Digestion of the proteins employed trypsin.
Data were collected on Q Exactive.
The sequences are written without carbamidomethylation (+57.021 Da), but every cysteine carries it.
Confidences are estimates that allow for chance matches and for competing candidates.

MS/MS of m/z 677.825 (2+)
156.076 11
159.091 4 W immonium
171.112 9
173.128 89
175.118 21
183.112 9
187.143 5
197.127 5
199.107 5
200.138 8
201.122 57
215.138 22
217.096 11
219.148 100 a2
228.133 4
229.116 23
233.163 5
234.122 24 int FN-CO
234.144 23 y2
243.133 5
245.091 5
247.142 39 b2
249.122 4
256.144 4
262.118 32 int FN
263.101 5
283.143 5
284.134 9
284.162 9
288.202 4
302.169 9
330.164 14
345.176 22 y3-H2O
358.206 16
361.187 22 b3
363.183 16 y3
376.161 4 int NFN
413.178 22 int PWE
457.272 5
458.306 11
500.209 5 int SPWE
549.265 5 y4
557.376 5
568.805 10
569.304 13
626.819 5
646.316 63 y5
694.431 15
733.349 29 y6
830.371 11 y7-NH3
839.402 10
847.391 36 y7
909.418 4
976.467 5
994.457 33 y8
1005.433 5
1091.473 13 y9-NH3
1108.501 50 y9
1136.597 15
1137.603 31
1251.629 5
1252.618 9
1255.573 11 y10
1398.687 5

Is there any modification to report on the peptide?
The answer is no.

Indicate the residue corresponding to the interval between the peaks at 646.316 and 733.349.
The gap is 87.033, which matches serine (S), residue mass 87.032.

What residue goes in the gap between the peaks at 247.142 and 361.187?
Gap of 114.045 observed, consistent with residue mass 114.043 for asparagine (N).

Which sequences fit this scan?
VFNFNSPWESK
Est. probability: 99%